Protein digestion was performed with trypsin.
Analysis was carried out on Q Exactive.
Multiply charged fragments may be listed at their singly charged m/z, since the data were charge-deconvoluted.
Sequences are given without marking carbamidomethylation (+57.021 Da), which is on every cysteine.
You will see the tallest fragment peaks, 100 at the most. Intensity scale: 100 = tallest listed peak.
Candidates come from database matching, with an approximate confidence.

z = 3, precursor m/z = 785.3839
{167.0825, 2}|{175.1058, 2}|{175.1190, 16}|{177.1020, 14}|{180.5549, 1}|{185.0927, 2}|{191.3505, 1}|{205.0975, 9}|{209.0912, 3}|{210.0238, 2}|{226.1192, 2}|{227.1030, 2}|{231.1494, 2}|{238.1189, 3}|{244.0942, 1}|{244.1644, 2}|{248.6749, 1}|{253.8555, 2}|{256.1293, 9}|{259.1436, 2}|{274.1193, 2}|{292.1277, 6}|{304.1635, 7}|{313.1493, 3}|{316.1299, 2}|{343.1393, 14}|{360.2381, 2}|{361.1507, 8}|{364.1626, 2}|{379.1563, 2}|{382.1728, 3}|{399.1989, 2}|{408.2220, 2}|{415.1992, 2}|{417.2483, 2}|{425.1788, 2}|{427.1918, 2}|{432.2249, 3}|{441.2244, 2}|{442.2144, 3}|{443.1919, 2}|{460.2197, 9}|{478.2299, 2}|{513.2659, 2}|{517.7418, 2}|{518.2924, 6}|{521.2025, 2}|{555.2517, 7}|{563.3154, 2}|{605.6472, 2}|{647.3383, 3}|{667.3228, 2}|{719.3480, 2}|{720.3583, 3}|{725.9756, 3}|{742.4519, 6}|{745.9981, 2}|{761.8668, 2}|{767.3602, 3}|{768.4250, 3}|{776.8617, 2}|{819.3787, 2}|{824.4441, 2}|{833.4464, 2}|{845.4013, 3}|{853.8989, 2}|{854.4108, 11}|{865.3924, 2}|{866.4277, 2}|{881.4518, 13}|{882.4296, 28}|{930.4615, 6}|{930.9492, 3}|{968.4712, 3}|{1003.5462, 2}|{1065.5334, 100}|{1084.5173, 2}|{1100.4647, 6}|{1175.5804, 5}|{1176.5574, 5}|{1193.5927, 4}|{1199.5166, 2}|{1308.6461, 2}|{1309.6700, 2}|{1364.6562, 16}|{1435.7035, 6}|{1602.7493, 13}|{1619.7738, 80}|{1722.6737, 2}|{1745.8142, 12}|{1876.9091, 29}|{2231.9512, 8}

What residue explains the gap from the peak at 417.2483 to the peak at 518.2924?
The spacing comes out at 101.0441. That corresponds to threonine (T), residue mass 101.0477.

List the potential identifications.
GFSSVLGSPSAGNQPSPHETIER, confident, 99%

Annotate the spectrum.
* 1065.5334 = y9
* 1619.7738 = y15
* 1876.9091 = y18
* 882.4296 = y17++
* 1364.6562 = y12
* 175.1190 = y1
* 177.1020 = a2
* 881.4518 = y7
* 1602.7493 = y15-NH3
* 1745.8142 = y17-H2O
* 854.4108 = b18++
* 205.0975 = b2
* 256.1293 = internal PSA
* 460.2197 = b5-H2O
* 361.1507 = b4-H2O
* 555.2517 = internal PSAGNQ
* 304.1635 = y2
* 1435.7035 = y13
* 518.2924 = y4
* 930.4615 = y18-NH3++
* 292.1277 = b3
* 1175.5804 = y10-H2O
* 1176.5574 = y10-NH3
* 1193.5927 = y10
* 767.3602 = y6-NH3
* 845.4013 = b18-H2O++
* 432.2249 = y7-H2O++
* 647.3383 = y5
* 968.4712 = y8
* 238.1189 = internal PSA-H2O
* 313.1493 = internal QPS
* 441.2244 = y7++
* 167.0825 = internal SP-H2O
* 185.0927 = internal SP
* 853.8989 = y16++
* 364.1626 = internal PHE
* 761.8668 = y14++
* 379.1563 = b4
* 478.2299 = b5
* 226.1192 = internal QP
* 417.2483 = y3
* 427.1918 = internal NQPS
* 274.1193 = b3-H2O

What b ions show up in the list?
b2, b3, b4, b5 and b18.

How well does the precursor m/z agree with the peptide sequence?
Error 0.0 ppm vs. calculated m/z 785.3839.

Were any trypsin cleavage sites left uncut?
Missed cleavages: none.